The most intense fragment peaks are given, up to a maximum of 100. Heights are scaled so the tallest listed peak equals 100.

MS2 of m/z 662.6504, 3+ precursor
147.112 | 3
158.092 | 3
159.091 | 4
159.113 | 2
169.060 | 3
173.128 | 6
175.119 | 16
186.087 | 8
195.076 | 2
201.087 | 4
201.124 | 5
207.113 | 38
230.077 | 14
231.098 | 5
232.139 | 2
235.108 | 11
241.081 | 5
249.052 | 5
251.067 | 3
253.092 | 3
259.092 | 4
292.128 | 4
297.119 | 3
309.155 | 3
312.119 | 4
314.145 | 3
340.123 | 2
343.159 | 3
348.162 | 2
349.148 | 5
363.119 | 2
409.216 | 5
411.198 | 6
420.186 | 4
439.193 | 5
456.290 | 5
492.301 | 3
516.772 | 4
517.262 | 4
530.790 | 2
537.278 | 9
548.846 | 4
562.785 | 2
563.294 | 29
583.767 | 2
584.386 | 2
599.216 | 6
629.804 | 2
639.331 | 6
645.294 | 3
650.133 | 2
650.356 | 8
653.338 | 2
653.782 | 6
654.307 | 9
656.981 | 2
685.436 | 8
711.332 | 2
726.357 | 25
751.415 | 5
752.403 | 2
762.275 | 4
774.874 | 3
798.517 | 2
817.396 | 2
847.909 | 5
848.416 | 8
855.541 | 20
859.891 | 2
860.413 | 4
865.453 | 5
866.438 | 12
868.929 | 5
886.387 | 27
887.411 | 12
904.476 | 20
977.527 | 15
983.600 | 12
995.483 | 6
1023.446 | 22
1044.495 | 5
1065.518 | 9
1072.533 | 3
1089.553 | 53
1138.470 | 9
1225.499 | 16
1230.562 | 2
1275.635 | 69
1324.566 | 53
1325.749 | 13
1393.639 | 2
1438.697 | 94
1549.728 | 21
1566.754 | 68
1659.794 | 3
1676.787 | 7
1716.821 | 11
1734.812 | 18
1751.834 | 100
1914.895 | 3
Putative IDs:
  AYGQQYWGQPGNR[+14.0157]GGYR[+14.0157]: leaning
Precursor neutral mass: 1984.929 Da
Annotated peaks:
mz,ion
158.092,GQ-CO internal
159.091,Imm-W
186.087,GQ internal
207.113,a2
235.108,b2
292.128,b3
314.145,GQQ internal
349.148,YGQ internal
409.216,y3
420.186,b4
516.772,y9 2+
629.804,y11-NH3 2+
711.332,y12-NH3 2+
847.909,y14 2+
848.416,y14 2+ M+1
904.476,y8
1072.533,y10-NH3
1089.553,y10
1275.635,y11
1438.697,y12
1549.728,y13-NH3
1566.754,y13
1734.812,y15-NH3
1751.834,y15
1914.895,y16

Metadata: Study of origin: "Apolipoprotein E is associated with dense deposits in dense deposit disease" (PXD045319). The sample originates from Homo sapiens. Experimental condition: material: laser-microdissected glomeruli (FFPE kidney biopsy); clinical group: C3 glomerulonephritis. The digest was prepared with trypsin.